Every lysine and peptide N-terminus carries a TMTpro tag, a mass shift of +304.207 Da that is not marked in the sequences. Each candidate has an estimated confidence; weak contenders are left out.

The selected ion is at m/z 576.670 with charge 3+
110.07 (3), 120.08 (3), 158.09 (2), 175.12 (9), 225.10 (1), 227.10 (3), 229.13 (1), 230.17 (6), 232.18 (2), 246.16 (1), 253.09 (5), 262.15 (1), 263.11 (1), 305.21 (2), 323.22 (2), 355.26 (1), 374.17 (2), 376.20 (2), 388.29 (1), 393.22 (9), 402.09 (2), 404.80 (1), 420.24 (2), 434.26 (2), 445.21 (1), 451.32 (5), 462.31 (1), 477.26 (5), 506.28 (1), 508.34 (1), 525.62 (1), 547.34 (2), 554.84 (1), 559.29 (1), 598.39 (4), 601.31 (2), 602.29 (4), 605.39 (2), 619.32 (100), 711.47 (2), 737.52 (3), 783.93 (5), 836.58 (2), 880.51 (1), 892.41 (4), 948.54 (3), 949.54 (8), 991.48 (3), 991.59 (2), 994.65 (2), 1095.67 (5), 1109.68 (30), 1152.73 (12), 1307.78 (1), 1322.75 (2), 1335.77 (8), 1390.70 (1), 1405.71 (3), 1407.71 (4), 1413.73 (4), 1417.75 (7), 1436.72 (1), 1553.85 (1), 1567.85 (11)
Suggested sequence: KVSADPEFAR
Assignment confidence: very high
Lower-ranked matches: none
Mods: only the fixed ones; Elemental formula: C65[13C]14H128N16[15N]4O22; Monoisotopic mass: 1726.9863 Da; Bonds covered: 8 of 9; Protein match: Carbonyl reductase [NADPH] 2 (Cbr2, P08074); Position in protein: 189-198; Protein's organism: Mus musculus; Precursor neutral mass: 1726.988 Da; Order not fixed by the main ion series: P6-E7
What each peak is:
110.07 3 ?
120.08 3 Imm-F
158.09 2 y1-NH3
175.12 9 y1
225.10 1 ?
227.10 3 internal PE
229.13 1 y2-NH3
230.17 6 ?
232.18 2 ?
246.16 1 y2
253.09 5 ?
262.15 1 ?
263.11 1 ?
305.21 2 tag ion
323.22 2 ?
355.26 1 ?
374.17 2 internal PEF
376.20 2 y3-NH3
388.29 1 ?
393.22 9 y3
402.09 2 ?
404.80 1 ?
420.24 2 ?
434.26 2 ?
445.21 1 internal PEFA
451.32 5 ?
462.31 1 b3^2
477.26 5 ?
506.28 1 ?
508.34 1 ?
525.62 1 ?
547.34 2 ?
554.84 1 ?
559.29 1 ?
598.39 4 ?
601.31 2 y5-H2O
602.29 4 y5-NH3
605.39 2 ?
619.32 100 y5
711.47 2 ?
737.52 3 b1
783.93 5 ?
836.58 2 b2
880.51 1 ?
892.41 4 y8
948.54 3 ?
949.54 8 ?
991.48 3 y9
991.59 2 ?
994.65 2 b4
1095.67 5 ?
1109.68 30 b5
1152.73 12 ?
1307.78 1 a7
1322.75 2 ?
1335.77 8 b7
1390.70 1 ?
1405.71 3 ?
1407.71 4 ?
1413.73 4 ?
1417.75 7 ?
1436.72 1 ?
1553.85 1 ?
1567.85 11 ?

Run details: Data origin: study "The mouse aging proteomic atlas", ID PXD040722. The sample is from Mus musculus. Proteins were subjected to digestion with trypsin. Spectra were acquired on Orbitrap Fusion Lumos.